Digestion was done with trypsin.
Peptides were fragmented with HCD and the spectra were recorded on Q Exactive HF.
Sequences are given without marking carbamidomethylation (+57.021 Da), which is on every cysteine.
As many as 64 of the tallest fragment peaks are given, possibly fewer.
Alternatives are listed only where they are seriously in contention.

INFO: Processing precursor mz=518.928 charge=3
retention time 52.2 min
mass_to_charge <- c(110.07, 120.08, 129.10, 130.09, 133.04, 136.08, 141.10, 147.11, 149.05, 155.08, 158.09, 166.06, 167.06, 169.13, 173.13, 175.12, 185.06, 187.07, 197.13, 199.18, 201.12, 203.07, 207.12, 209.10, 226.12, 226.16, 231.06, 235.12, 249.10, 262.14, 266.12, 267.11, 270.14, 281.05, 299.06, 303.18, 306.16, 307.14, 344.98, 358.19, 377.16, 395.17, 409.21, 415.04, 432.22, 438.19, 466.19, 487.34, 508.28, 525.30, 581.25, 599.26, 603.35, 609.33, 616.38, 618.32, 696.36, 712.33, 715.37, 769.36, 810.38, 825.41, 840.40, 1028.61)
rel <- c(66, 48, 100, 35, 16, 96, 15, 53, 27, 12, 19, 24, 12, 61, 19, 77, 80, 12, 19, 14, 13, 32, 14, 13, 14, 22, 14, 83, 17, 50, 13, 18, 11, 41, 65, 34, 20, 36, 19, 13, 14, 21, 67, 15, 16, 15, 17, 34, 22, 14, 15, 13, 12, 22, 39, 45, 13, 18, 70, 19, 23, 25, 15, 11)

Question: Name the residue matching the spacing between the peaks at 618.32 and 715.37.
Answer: The two peaks differ by 97.05; this matches proline (P), residue mass 97.05.

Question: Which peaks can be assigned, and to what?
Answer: {"175.12": "y1+", "303.18": "y3+", "432.22": "y4+", "618.32": "y6+", "715.37": "y7+", "358.19": "y7++", "267.11": "b2+", "395.17": "b3+", "599.26": "b5+", "769.36": "b7+", "840.40": "b8+", "158.09": "y1-NH3+", "249.10": "b2-H2O+", "377.16": "b3-H2O+", "581.25": "b5-H2O+", "226.12": "internal GAP", "110.07": "imm. H", "120.08": "imm. F"}

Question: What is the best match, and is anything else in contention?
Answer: EHQFGLGAPVSEAGR, 99%
Likely interfering peptide: DDPHACYSTVFDK, 3+, precursor 518.89. Ions: y1+ 147.11, b2+ 231.06, y2+ 262.14, y3+ 409.21, y4+ 508.28, y5+ 609.33, y6+ 696.36